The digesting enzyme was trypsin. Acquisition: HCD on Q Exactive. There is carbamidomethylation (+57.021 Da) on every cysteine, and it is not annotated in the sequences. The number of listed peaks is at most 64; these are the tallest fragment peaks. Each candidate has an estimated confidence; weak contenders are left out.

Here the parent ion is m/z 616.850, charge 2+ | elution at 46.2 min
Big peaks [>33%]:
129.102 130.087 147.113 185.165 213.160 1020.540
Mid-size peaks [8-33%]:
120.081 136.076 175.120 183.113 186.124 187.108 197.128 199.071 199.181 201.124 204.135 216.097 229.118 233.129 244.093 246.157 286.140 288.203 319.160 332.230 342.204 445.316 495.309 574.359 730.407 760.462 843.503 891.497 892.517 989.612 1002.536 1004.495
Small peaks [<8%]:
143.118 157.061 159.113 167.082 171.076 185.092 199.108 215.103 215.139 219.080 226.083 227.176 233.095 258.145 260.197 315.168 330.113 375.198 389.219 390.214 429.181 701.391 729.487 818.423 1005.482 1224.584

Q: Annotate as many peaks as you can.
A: [(147.113, "y1 +K"), (332.230, "y3 +GK"), (445.316, "y4 +L"), (574.359, "y5 +E"), (760.462, "y7 +SV"), (891.497, "y8 +M"), (1020.540, "y9 +E"), (213.160, "b2 +LV"), (342.204, "b3 +E"), (129.102, "y1-H2O"), (130.087, "y1-NH3"), (1002.536, "y9-H2O"), (185.165, "a2")]

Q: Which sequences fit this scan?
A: LVEMSVELGKK, 0.98

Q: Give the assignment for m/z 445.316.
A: The peak at m/z 445.316 is the ion y4, which here means the last 4 residues (LGKK), charge 1+.

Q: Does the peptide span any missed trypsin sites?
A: Yes: after K10 (1 in all).

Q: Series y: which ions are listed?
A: y1, y3, y4, y5, y7, y8 and y9.